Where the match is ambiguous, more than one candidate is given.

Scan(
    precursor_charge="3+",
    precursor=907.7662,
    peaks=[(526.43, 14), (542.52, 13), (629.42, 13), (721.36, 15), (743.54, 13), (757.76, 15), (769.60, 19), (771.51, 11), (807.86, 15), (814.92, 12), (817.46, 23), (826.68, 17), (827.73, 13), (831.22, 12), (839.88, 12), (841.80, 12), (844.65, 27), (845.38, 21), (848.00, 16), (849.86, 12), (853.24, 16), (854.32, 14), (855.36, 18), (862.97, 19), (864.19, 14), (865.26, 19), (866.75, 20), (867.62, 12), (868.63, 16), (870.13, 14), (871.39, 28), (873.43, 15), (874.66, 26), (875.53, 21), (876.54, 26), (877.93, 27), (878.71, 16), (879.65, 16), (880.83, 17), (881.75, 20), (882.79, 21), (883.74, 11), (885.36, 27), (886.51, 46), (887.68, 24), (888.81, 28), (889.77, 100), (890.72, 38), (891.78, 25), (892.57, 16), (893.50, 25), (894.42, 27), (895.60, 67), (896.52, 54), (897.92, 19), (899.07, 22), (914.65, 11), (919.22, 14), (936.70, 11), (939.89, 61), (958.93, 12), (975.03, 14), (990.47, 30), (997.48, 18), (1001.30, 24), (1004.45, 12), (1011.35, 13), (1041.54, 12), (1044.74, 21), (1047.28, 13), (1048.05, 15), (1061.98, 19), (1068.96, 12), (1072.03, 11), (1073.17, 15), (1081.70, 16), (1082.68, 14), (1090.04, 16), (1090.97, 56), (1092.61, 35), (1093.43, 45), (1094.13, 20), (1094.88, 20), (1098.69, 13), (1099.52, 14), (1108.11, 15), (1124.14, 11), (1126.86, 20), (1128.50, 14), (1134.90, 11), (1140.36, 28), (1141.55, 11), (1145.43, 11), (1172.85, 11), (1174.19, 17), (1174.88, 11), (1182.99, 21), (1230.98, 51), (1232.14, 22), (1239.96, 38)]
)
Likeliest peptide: AEEIVSNTPNAYM[Oxidation]LQQFENPANPK, strong
Matched intensity: 10%; Backbone bonds with an ion: 6 of 23; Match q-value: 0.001; Protein match: Cysteine synthase (SELMODRAFT_234035, D8SH18); Position in protein: 115-138; Neutral mass: 2720.277 Da
Assigned peaks:
y5+	526.43
b6+	629.42
y16++	939.89
b18++	1041.54
y18++	1047.28
y19++	1090.97
b22++	1239.96

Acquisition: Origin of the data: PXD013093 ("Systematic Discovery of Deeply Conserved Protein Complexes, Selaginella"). The sample under study is from Selaginella moellendorffii. Sample details: run type: fraction series; material: green tissue; extract: native protein extract, size exclusion chromatography; fraction: SEC fraction 20. Enzyme: trypsin. Data acquired on Orbitrap Fusion Lumos. The fragment scans are low resolution (about ±0.5 m/z).